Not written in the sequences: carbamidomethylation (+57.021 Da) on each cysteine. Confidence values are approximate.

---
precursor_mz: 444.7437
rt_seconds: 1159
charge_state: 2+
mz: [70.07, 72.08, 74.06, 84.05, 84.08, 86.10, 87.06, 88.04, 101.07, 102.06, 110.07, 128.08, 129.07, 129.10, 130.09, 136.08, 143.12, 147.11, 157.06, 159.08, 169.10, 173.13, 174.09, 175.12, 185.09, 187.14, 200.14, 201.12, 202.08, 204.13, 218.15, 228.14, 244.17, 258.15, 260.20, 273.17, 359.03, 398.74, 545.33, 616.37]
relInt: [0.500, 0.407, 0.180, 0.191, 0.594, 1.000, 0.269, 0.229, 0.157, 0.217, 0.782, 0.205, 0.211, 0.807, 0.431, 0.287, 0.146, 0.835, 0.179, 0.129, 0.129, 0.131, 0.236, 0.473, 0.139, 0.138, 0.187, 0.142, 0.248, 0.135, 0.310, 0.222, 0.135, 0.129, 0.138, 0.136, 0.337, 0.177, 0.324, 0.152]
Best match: NSAAPSTLK, probability 99%
Chemical formula: C37H65N11O14; Theoretical neutral mass: 887.4712 Da; Explained intensity: 50%; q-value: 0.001; Measured neutral mass: 887.473 Da
Annotated peaks: 70.07 Imm-P; 74.06 Imm-T; 84.08 Imm-K-NH3; 86.10 Imm-L/I; 87.06 a1; 129.10 y1-H2O; 130.09 y1-NH3; 147.11 y1; 174.09 a2; 202.08 b2; 260.20 y2; 273.17 y5++; 545.33 y5; 616.37 y6

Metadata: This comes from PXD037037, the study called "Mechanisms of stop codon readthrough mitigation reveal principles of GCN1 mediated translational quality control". The study covers Caenorhabditis elegans and Homo sapiens. Enzyme: trypsin. Setup: Q Exactive HF, HCD.